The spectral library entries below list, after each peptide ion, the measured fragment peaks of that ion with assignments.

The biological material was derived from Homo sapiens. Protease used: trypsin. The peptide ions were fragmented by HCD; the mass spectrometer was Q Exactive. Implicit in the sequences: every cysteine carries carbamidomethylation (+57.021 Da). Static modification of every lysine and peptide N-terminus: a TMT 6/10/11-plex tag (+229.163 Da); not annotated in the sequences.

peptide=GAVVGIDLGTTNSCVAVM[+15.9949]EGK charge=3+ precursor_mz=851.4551
175.119	8
185.092	8
201.124	7
230.170	53 <whole tag>
248.181	23
275.139	7
286.140	9 <GID internal>
358.229	13 <b2>
363.739	7
376.276	34 <y1>
429.303	7 <a3>
433.297	50 <y2>
457.297	41 <b3>
473.329	7
506.306	7
544.331	8 <y3-H2O>
551.825	6
556.366	41 <b4>
560.363	7
562.340	35 <y3>
587.376	7
598.346	7
613.388	46 <b5>
645.377	52 <y4-CH4SO>
698.477	9 <a6>
709.375	25 <y4>
726.473	31 <b6>
744.445	34 <y5-CH4SO>
808.444	9 <y5>
815.483	44 <y6-CH4SO>
841.499	100 <b7>
846.960	8
879.481	19 <y6>
914.549	9 <y7-CH4SO>
954.583	29 <b8>
978.552	7 <y7>
1011.605	26 <b9>
1094.646	6 <b10-H2O>
1112.648	10 <b10>
1161.600	6
Estimated confidence: high